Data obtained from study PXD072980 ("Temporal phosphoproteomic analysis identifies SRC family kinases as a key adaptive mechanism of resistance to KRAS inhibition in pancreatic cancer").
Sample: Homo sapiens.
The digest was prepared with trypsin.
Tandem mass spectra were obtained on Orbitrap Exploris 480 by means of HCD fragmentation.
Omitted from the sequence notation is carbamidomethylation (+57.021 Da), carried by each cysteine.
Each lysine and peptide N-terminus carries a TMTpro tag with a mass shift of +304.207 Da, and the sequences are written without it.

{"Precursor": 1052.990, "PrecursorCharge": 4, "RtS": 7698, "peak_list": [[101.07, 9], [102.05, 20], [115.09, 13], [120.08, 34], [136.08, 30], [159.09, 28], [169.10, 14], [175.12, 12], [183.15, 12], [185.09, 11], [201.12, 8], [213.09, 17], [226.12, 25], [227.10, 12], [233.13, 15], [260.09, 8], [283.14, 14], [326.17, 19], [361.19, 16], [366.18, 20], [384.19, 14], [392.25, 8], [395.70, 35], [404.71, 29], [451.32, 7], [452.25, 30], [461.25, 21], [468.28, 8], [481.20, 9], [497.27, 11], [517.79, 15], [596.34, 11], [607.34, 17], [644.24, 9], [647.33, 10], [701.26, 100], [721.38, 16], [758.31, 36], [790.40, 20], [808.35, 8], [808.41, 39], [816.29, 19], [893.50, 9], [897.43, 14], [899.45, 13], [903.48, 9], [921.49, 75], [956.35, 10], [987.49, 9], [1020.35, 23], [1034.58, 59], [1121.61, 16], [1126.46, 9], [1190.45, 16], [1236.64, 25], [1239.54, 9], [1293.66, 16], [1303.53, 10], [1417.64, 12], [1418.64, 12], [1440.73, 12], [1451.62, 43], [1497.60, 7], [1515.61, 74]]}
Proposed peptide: SSQNSLLSDGFGSNVGEDPQGTLVPDLGLGM(ox)DGPY(ph)ER (near certain, 99%)
Elemental formula: C169[13C]7H276N45[15N]2O68PS; Theoretical neutral mass: 4207.9218 Da; Matched intensity: 72%; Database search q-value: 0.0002; Protein: Tensin-3 (TNS3, Q68CZ2); Residues: 515-551; Order not shown by the fragments: S2-Q3, G12-V24, P25-D26, G28-L29, G30-M31, P34-E36
Matched peaks:
Q immonium	101.07
E immonium	102.05
F immonium	120.08
Y immonium	136.08
y(1)+	175.12
internal DP-CO	185.09
internal SL	201.12
internal DP	213.09
internal PQ	226.12
internal SDG	260.09
internal PQG	283.14
internal PDL	326.17
internal PQGT	384.19
b(1)+	392.25
internal PQGTL	497.27
internal PQGTLV	596.34
b(3)+	607.34
y(4)+	644.24
y(5)+	701.26
b(4)+	721.38
y(13)++	758.31
b(5)-H2O+	790.40
b(5)+	808.41
y(6)+	816.29
a(6)+	893.50
b(6)-H2O+	903.48
b(6)+	921.49
y(8)-CH4SO+	956.35
y(8)+	1020.35
b(7)+	1034.58
b(8)+	1121.61
y(10)-CH4SO+	1126.46
y(10)+	1190.45
b(9)+	1236.64
y(11)-CH4SO+	1239.54
b(10)+	1293.66
y(11)+	1303.53
b(11)+	1440.73
y(13)-CH4SO+	1451.62
y(13)-H2O+	1497.60
y(13)+	1515.61